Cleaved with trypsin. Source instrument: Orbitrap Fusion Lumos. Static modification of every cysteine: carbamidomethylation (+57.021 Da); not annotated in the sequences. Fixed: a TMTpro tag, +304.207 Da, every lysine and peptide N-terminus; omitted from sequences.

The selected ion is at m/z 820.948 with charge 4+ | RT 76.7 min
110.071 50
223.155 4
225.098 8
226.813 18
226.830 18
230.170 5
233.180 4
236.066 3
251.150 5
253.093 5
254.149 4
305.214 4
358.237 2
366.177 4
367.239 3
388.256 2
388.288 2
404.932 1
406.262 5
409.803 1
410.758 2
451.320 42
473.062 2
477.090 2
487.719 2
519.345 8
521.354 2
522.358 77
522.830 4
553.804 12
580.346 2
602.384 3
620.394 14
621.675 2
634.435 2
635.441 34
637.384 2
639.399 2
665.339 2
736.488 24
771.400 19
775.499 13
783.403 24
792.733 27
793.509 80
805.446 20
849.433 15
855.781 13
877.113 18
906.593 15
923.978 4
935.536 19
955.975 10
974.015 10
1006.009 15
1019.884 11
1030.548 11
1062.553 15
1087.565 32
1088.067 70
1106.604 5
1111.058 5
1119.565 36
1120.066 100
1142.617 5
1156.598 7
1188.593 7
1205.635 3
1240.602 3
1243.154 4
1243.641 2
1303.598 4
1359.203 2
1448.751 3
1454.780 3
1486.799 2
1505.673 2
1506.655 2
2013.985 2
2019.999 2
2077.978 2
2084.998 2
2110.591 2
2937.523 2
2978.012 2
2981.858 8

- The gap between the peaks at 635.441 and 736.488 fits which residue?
  The step is 101.047; threonine (T) has residue mass 101.048 and matches it.

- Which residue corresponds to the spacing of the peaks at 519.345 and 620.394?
  A difference of 101.049 is observed; it matches threonine (T), residue mass 101.048.

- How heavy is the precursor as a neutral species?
  Taking the proton mass 1.00728 off the m/z and then multiplying by 4 gives 3279.763 Da.

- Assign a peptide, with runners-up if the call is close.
  TLTISDNGVGM[Oxidation]TRDEVIDHLGTIAK
Confidence: 0.99
Lower-ranked matches: none found

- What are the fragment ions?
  [(110.071, "imm. H"), (223.155, "int HL-CO"), (225.098, "int DH-CO"), (251.150, "int HL"), (253.093, "int DH"), (305.214, "whole tag"), (366.177, "int IDH"), (388.256, "y5-H2O++"), (406.262, "b1"), (451.320, "y1"), (519.345, "b2"), (522.358, "y2"), (602.384, "b3-H2O"), (620.394, "b3"), (635.441, "y3"), (736.488, "y4"), (775.499, "y5-H2O"), (793.509, "y5"), (906.593, "y6"), (935.536, "b6"), (955.975, "b15++"), (1106.604, "b8"), (1111.058, "b18-NH3++"), (1119.565, "b18++")]

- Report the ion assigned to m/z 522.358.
  The peak at m/z 522.358 belongs to y2, i.e. the last 2 residues (AK), charge 1+.

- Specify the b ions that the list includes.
  b1, b2, b3, b6, b8, b15 and b18.